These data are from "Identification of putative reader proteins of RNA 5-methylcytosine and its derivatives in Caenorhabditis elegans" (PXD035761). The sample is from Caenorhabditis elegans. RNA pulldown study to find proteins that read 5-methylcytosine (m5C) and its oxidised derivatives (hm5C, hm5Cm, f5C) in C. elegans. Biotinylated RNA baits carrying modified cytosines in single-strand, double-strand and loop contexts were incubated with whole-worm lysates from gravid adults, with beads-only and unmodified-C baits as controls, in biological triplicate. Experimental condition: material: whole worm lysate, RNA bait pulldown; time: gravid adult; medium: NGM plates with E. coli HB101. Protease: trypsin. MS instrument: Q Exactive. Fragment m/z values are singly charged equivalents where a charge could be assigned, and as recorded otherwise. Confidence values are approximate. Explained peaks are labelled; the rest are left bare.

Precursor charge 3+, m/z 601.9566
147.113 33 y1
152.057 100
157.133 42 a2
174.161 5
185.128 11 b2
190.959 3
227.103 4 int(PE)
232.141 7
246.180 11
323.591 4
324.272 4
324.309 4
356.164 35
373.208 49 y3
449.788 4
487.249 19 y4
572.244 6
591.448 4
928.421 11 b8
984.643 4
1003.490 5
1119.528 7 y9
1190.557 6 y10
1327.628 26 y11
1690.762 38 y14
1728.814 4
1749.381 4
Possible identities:
- LAYEHAQDFIENPEK (high, 99%)
Modified residues: none; Chemical formula: C81H118N20O27; Share of listed intensity explained: 55%; Cleavages seen: 9 of 14; Protein match: DIS3-like exonuclease 2 (disl-2, Q09568); Location: 460-474; Protein's organism: Caenorhabditis elegans; Order taken from the database: Y3-E4, Q7-D8, F9-E11, P13-E14